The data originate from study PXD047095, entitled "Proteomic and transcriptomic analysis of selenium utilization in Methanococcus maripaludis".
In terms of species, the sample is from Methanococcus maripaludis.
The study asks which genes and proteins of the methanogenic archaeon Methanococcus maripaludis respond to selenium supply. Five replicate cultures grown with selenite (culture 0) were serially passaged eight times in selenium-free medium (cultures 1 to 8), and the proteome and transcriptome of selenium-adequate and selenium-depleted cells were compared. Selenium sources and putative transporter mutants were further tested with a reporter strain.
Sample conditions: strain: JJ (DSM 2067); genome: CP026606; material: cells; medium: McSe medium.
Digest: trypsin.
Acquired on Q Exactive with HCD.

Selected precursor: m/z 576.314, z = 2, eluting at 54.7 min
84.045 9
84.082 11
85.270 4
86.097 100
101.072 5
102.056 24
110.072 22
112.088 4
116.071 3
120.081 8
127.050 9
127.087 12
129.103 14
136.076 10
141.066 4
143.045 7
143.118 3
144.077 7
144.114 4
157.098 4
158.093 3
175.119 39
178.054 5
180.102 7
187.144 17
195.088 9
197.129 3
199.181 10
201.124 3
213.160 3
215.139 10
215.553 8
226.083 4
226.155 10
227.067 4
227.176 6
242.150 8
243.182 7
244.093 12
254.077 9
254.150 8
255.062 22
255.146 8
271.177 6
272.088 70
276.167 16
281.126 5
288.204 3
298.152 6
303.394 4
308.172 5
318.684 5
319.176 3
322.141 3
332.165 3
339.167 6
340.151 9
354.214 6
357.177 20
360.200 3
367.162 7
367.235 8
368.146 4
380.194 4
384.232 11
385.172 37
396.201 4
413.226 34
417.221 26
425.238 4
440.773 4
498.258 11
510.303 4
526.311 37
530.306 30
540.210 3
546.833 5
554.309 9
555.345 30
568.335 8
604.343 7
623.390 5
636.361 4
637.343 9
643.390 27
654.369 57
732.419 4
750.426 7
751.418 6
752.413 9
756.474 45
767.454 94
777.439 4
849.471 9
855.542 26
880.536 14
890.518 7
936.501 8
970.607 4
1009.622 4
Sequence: (+27.99)-NEILQIHTR [medium, 75%]
Observed mass: 1150.613 Da
Annotation:
175.119 → y1
276.167 → y2
413.226 → y3
526.311 → y4
654.369 → y5
767.454 → y6
384.232 → y6 2+
880.536 → y7
440.773 → y7 2+
143.045 → b1
272.088 → b2
385.172 → b3
498.258 → b4
158.093 → y1-NH3
396.201 → y3-NH3
255.146 → y4-NH3 2+
636.361 → y5-H2O
637.343 → y5-NH3
318.684 → y5-H2O 2+
319.176 → y5-NH3 2+
750.426 → y6-NH3
254.077 → b2-H2O
255.062 → b2-NH3
367.162 → b3-H2O
368.146 → b3-NH3
244.093 → a2
357.177 → a3
199.181 → internal-IL-CO
227.176 → internal-IL
242.150 → internal-LQ
84.045 → imm E-H2O
86.097 → imm L/I
101.072 → imm Q
102.056 → imm E
110.072 → imm H
112.088 → imm R-NH3